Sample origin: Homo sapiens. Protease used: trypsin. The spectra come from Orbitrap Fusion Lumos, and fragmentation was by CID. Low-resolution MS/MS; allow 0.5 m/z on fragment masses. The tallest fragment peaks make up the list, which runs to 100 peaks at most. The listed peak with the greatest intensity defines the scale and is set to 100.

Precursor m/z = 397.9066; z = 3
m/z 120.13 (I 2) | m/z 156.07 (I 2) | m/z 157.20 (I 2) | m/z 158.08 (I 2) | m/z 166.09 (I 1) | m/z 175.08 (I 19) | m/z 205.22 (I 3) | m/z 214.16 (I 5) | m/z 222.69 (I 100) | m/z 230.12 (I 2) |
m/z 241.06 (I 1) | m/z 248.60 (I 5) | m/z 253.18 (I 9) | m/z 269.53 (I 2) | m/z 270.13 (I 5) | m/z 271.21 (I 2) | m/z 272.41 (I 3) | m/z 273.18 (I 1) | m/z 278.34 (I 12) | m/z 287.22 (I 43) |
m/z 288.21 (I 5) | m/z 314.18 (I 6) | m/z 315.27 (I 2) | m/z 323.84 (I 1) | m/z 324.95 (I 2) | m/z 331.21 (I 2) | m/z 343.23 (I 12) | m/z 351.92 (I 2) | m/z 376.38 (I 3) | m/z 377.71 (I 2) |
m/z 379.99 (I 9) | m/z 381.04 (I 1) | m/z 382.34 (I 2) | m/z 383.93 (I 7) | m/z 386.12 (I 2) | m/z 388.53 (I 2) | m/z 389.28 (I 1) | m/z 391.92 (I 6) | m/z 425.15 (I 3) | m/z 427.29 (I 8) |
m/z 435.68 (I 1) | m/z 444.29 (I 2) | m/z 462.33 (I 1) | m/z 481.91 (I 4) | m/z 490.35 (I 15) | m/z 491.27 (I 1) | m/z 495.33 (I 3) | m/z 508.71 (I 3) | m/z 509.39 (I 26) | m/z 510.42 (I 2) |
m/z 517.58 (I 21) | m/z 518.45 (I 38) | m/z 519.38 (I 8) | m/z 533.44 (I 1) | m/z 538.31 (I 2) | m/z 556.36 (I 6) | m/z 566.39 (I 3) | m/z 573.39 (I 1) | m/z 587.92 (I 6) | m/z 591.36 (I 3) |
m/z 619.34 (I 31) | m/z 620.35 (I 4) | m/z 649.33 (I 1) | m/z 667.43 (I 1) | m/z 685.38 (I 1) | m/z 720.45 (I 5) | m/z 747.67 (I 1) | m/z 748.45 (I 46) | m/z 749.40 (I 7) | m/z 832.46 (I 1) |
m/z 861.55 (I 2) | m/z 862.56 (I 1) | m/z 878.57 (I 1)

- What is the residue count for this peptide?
  Number of residues: 7.

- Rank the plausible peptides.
  [+229.1629]-FLEELRR (prob. 0.95)

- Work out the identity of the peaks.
  175.08  y(1) +R
444.29  y(3) +LR
222.69  y(3)²⁺
287.22  y(4)²⁺ +E
490.35  b(2) +[+229.1629]-FL
619.34  b(3) +E
748.45  b(4) +E
861.55  b(5) +L
509.39  b(6)²⁺ +R
314.18  y(2)-NH3
427.29  y(3)-NH3
278.34  y(4)-H2O²⁺
591.36  a(3)
491.27  b(2) iso1
620.35  b(3) iso1
749.40  b(4) iso1
862.56  b(5) iso1

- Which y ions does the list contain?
  y1, y3 and y4.